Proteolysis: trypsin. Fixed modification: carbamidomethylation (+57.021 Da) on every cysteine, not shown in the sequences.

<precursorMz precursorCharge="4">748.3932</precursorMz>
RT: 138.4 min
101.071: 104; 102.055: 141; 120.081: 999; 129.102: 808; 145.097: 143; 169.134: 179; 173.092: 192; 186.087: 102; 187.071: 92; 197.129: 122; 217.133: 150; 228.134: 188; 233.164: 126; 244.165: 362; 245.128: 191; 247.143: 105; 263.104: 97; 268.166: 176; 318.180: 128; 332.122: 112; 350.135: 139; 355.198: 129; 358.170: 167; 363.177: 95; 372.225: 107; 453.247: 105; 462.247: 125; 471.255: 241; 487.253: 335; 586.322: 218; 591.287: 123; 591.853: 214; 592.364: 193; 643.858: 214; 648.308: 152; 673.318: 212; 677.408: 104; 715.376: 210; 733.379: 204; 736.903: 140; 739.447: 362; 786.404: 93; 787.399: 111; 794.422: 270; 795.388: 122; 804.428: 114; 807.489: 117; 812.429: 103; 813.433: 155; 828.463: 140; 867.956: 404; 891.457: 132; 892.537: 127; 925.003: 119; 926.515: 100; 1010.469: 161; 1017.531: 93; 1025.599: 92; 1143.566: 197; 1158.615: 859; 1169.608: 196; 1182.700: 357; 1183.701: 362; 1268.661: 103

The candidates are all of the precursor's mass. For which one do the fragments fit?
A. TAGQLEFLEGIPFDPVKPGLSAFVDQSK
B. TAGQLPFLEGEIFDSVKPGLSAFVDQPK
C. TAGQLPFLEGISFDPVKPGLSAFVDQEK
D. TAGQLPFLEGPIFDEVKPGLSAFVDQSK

B
Counting the matched b and y ions gives 6 for A, 19 for B, 6 for C and 6 for D.

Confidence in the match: 0.99
Fragment matches: [(101.071, "imm(Q)"), (102.055, "imm(E)"), (120.081, "imm(F)"), (129.102, "y1-H2O"), (145.097, "a2"), (173.092, "b2"), (186.087, "int. GQ"), (187.071, "int. EG"), (217.133, "int. PF-CO"), (244.165, "y2"), (245.128, "int. PF"), (247.143, "int. FV"), (263.104, "int. FD"), (268.166, "int. PGL"), (318.180, "int. AFV"), (332.122, "int. FDS-H2O"), (350.135, "int. FDS"), (355.198, "y3-NH3"), (358.170, "b4"), (372.225, "y3"), (453.247, "b5-H2O"), (471.255, "b5"), (487.253, "y4"), (586.322, "y5"), (643.858, "y12^2"), (673.318, "int. PFLEGE"), (715.376, "b7"), (733.379, "y6"), (736.903, "y14^2"), (787.399, "y7-NH3"), (794.422, "y15^2"), (804.428, "y7"), (828.463, "b8"), (867.956, "y16^2"), (891.457, "y8"), (1017.531, "y19^2"), (1143.566, "b11"), (1158.615, "y11")]